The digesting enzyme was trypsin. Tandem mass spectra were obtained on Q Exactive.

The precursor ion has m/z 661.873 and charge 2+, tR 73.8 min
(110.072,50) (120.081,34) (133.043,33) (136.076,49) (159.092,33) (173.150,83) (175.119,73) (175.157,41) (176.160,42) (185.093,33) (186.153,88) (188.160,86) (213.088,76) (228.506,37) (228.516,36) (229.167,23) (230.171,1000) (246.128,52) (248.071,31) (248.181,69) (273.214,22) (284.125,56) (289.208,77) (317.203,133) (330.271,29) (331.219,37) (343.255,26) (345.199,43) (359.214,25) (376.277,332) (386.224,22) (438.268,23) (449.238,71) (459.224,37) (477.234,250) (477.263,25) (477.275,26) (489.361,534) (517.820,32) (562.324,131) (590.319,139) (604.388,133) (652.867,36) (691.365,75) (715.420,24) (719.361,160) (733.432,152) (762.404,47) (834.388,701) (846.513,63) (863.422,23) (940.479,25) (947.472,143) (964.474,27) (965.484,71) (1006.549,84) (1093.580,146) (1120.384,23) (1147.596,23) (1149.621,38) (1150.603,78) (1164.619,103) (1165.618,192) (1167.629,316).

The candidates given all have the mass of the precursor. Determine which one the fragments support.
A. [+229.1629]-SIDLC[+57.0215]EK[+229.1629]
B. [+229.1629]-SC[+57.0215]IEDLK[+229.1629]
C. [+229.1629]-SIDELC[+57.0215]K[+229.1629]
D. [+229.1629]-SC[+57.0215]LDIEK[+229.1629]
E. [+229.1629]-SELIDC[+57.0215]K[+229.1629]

B; [+229.1629]-SC[+57.0215]IEDLK[+229.1629]. A count of matched b and y ions gives 4 for A, 12 for B, 4 for C, 8 for D and 4 for E.

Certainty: 99%
Peak labels: Imm-C(cam) at 133.04; cleaved tag at 230.17; a1 at 289.21; b1 at 317.20; y1 at 376.28; a2 at 449.24; b2-H2O at 459.22; b2 at 477.23; y2 at 489.36; a3 at 562.32; b3 at 590.32; y3 at 604.39; p-H2O²⁺ at 652.87; a4 at 691.37; y4-H2O at 715.42; b4 at 719.36; y4 at 733.43; b5 at 834.39; y5 at 846.51; b6 at 947.47; y6 at 1006.55